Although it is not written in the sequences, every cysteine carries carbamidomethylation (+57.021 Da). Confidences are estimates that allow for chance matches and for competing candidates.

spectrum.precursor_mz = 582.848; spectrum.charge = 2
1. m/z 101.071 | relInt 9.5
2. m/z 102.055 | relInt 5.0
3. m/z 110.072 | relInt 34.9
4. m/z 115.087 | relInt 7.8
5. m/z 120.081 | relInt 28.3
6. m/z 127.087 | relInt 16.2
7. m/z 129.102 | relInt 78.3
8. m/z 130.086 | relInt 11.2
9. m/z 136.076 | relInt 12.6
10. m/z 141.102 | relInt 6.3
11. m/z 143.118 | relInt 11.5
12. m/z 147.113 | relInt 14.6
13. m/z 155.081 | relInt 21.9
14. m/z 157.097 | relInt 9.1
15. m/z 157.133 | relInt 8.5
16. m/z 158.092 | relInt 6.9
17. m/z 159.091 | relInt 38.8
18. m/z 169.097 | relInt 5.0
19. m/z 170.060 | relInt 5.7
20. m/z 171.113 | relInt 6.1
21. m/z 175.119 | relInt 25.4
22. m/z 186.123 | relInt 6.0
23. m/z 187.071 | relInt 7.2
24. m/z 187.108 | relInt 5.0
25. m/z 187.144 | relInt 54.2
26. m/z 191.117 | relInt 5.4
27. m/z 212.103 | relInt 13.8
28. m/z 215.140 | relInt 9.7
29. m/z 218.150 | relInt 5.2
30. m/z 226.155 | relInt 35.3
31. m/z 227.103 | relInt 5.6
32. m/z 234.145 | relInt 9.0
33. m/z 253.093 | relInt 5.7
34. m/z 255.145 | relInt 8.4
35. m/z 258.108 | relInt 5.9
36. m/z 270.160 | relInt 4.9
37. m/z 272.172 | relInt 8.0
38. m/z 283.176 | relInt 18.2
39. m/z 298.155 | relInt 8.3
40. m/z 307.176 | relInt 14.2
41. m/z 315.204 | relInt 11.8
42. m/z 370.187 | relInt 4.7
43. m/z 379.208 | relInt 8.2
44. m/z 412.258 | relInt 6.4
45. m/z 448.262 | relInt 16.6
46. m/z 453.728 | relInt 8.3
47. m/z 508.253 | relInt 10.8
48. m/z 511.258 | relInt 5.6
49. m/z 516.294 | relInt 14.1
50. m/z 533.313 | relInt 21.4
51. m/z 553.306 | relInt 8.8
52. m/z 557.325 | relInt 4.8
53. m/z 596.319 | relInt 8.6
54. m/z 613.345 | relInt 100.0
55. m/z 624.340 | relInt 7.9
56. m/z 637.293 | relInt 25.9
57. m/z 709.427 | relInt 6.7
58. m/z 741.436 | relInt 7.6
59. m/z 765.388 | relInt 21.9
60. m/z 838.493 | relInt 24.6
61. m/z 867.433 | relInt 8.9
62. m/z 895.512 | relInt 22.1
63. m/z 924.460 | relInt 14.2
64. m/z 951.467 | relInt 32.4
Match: VGLGPKPPFPR
Reliability: almost certain
PTMs: none
Molecular formula: C56H89N15O12
Calculated monoisotopic mass: 1163.6815 Da
Intensity explained: 41%
Cleavages seen: 9 of 10
Observed mass: 1163.681 Da
Order not shown by the fragments: P8-F9
Labelled peaks: imm(F) 120.081 | a2 129.102 | b2 157.097 | y1-NH3 158.092 | y1 175.119 | y2-NH3 255.145 | y2 272.172 | internal GPK 283.176 | y5++ 307.176 | y8++ 448.262 | y4 516.294 | y10++ 533.313 | y5-NH3 596.319 | y5 613.345 | y6 741.436 | y7 838.493 | y8 895.512

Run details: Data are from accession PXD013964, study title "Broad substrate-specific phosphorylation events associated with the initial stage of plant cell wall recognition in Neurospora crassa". In terms of species, the sample is from Neurospora crassa. Conditions of this sample: strain: FGSC 2489; genotype: wild type; medium: Vogel's salts, pre-grown on 2% sucrose; treatment: glucomannodextrins; dose: 2 mM; time: 2 minute. Proteolysis was carried out with trypsin. Data acquired on Q Exactive.